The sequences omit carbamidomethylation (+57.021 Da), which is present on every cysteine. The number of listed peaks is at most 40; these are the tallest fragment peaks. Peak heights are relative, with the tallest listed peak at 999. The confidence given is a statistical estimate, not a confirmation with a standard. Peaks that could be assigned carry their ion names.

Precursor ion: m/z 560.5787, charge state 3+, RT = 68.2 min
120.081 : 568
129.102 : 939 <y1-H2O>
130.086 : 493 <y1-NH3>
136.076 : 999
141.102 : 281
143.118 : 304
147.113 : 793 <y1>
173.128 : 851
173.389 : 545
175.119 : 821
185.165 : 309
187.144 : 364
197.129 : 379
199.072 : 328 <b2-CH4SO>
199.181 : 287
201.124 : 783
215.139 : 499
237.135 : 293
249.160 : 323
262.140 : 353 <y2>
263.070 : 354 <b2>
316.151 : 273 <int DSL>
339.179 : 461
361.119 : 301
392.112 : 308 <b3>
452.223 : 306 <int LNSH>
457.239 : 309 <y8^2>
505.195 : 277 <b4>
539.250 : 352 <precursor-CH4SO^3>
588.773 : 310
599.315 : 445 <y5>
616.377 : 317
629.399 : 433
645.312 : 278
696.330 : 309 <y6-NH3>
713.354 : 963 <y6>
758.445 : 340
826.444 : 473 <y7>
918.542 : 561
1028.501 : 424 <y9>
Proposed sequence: M[Oxidation]DELM[Oxidation]DSLNSHLDK
ID confidence: 99%
Theoretical neutral mass: 1678.7178 Da
Precursor error: -2.1 ppm
Backbone bonds with an ion: 10 of 13
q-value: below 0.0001
Precursor neutral mass: 1678.714 Da

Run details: Label-free metaproteomics of stool microbes from healthy volunteers and ulcerative colitis patients, run in parallel with 16S rRNA sequencing, to find proteins differing between the groups. A subset of samples was also enriched with a biotinylated fluorophosphonate probe to profile active serine hydrolases. The sample: organism: human gut microbiota; material: fecal microbes (stool). Peptides were produced with trypsin as the protease. Instrument: Orbitrap Fusion, HCD.